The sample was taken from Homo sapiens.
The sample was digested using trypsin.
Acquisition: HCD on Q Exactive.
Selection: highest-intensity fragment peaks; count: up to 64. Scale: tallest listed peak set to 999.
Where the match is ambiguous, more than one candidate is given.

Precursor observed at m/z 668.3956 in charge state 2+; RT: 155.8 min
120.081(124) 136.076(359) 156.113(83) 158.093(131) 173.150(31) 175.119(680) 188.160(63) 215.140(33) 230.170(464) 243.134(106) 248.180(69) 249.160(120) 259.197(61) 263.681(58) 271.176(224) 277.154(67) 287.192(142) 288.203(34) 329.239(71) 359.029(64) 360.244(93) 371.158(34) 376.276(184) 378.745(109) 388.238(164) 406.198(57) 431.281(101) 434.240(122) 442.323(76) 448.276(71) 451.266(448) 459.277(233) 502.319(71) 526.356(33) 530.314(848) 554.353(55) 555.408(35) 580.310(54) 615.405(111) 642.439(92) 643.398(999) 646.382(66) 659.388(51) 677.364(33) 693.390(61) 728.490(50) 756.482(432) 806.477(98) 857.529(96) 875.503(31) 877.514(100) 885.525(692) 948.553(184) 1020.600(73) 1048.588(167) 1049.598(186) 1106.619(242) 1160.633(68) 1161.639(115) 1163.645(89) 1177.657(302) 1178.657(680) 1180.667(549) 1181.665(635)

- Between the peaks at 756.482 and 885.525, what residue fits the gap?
  Between the peaks lies a gap of 129.043, matching glutamate (E), for which the residue mass is 129.043.

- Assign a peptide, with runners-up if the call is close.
  (+229.16)-GTAAILEYLR
Match probability: 0.99

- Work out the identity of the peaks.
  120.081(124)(n/a) 136.076(359)(Imm-Y) 156.113(83)(n/a) 158.093(131)(y1-NH3) 173.150(31)(n/a) 175.119(680)(y1) 188.160(63)(n/a) 215.140(33)(int. LE-CO) 230.170(464)(cleaved tag) 243.134(106)(int. LE) 248.180(69)(n/a) 249.160(120)(int. YL-CO) 259.197(61)(a1) 263.681(58)(n/a) 271.176(224)(y2-NH3) 277.154(67)(int. YL) 287.192(142)(b1) 288.203(34)(y2) 329.239(71)(n/a) 359.029(64)(n/a) 360.244(93)(a2) 371.158(34)(n/a) 376.276(184)(n/a) 378.745(109)(n/a) 388.238(164)(b2) 406.198(57)(int. LEY) 431.281(101)(a3) 434.240(122)(y3-NH3) 442.323(76)(n/a) 448.276(71)(n/a) 451.266(448)(y3) 459.277(233)(b3) 502.319(71)(a4) 526.356(33)(n/a) 530.314(848)(b4) 554.353(55)(n/a) 555.408(35)(n/a) 580.310(54)(y4) 615.405(111)(a5) 642.439(92)(n/a) 643.398(999)(b5) 646.382(66)(n/a) 659.388(51)(p-H2O++) 677.364(33)(n/a) 693.390(61)(y5) 728.490(50)(a6) 756.482(432)(b6) 806.477(98)(y6) 857.529(96)(a7) 875.503(31)(n/a) 877.514(100)(y7) 885.525(692)(b7) 948.553(184)(y8) 1020.600(73)(a8) 1048.588(167)(b8) 1049.598(186)(y9) 1106.619(242)(n/a) 1160.633(68)(n/a) 1161.639(115)(n/a) 1163.645(89)(n/a) 1177.657(302)(n/a) 1178.657(680)(n/a) 1180.667(549)(n/a) 1181.665(635)(n/a)

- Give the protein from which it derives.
  Leucine-rich repeat-containing protein 40 (LRRC40, Q9H9A6), residues 588 to 597.

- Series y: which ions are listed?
  y1, y2, y3, y4, y5, y6, y7, y8 and y9.

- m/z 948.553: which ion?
  It is y8 at m/z 948.553: the last 8 residues (AAILEYLR), charge 1+.

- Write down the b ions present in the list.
  b1, b2, b3, b4, b5, b6, b7 and b8.